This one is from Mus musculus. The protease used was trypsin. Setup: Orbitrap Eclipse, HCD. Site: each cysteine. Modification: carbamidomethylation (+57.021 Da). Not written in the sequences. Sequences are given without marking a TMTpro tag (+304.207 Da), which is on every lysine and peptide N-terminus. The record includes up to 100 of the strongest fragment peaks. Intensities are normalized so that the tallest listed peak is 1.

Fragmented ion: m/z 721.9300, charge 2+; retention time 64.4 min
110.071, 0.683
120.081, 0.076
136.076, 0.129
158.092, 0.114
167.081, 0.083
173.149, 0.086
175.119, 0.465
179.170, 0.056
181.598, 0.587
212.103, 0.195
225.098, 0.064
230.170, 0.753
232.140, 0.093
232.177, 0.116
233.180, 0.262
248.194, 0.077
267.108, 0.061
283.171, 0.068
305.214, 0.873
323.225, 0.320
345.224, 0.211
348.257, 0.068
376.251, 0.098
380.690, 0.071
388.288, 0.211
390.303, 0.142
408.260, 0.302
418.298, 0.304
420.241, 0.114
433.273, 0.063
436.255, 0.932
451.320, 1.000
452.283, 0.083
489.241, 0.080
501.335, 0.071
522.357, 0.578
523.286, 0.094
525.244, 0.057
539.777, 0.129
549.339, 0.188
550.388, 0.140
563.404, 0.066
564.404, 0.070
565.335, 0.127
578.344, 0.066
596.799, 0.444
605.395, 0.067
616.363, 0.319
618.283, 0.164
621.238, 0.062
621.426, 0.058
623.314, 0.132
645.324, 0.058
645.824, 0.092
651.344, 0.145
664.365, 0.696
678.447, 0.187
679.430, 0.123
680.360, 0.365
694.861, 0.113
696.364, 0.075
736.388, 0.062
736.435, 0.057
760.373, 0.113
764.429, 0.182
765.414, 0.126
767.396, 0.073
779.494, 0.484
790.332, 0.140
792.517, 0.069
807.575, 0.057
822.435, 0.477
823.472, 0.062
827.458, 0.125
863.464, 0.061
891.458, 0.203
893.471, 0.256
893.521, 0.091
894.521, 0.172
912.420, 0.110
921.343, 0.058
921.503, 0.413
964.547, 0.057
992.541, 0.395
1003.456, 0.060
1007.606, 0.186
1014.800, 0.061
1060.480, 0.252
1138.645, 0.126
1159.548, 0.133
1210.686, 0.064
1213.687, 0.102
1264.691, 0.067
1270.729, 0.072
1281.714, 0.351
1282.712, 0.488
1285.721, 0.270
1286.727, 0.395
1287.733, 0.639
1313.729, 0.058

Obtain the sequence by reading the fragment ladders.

The precursor at m/z 721.9300, charge 2+, has a neutral mass of 1441.845 Da.

We read the y series from the C-terminus, starting from water plus a proton (19.018):
y1 451.320: +432.302 = K(+304.21)
y2 522.357: +71.037 = A
y3 621.426: +99.069 = V
y4 678.447: +57.021 = G
y5 779.494: +101.047 = T
y6 894.521: +115.027 = D
y7 1007.606: +113.085 = L/I
Beyond the last y ion, up to the whole peptide (MH+): 435.25 = M with the terminal +304.21

b ions: N-terminus first, starting mass one proton (1.007):
b1 436.255: +435.248 = M with the terminal +304.21
b2 549.339: +113.084 = L/I
b3 664.365: +115.026 = D
b4 765.414: +101.049 = T
b5 822.435: +57.021 = G
b6 921.503: +99.068 = V
b7 992.541: +71.038 = A
End of the b ladder to MH+ - H2O: 432.30 = K(+304.21)

It matches MLDTGVAK, which is 1441.846 Da by calculation. Caveat: nothing in these steps tells L from I.

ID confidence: 99%
Fragment matches: 451.320 -> y1; 522.357 -> y2; 621.426 -> y3; 678.447 -> y4; 779.494 -> y5; 894.521 -> y6; 1007.606 -> y7; 436.255 -> b1; 549.339 -> b2; 664.365 -> b3; 765.414 -> b4; 822.435 -> b5; 921.503 -> b6; 992.541 -> b7; 408.260 -> a1; 964.547 -> a7; 305.214 -> cleaved tag